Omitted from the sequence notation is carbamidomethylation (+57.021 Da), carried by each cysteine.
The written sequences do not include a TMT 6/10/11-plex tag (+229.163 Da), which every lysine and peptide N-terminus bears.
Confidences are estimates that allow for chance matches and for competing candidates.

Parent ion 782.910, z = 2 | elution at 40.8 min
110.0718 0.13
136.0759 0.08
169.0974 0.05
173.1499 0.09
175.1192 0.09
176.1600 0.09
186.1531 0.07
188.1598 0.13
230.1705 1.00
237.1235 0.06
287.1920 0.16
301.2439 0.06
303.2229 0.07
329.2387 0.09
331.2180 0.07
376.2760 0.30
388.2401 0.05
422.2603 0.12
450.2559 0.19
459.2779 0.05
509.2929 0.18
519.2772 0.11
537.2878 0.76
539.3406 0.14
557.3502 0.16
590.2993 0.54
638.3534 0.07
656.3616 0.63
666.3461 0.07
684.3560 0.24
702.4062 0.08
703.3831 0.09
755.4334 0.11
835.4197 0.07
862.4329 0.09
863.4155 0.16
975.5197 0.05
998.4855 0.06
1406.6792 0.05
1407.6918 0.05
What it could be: {"TGSDICYYK": 0.99}
Chemical formula: C64[13C]8H111N13[15N]2O21S
Calculated mass: 1563.8009 Da
Bond coverage: 7 of 8
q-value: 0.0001
From protein: Cytosolic carboxypeptidase 4 (Agbl1, Q09M05)
Location: 683-691
Organism: Mus musculus
Stretches of unproven order: S3-D4
Marked peaks: [(136.0759, "imm. Y"), (230.1705, "tag ion"), (303.2229, "a(1)+"), (331.2180, "b(1)+"), (376.2760, "y(1)+"), (388.2401, "b(2)+"), (539.3406, "y(2)+"), (590.2993, "b(4)+"), (702.4062, "y(3)+"), (703.3831, "b(5)+"), (835.4197, "a(6)+"), (862.4329, "y(4)+"), (863.4155, "b(6)+"), (975.5197, "y(5)+")]

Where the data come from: Taxonomy: Mus musculus. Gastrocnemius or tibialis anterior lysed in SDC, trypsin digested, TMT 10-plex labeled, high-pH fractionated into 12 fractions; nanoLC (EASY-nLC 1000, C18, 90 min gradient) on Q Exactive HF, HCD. Sample conditions: material: skeletal muscle. Protease: trypsin. Instrument of acquisition: Q Exactive HF.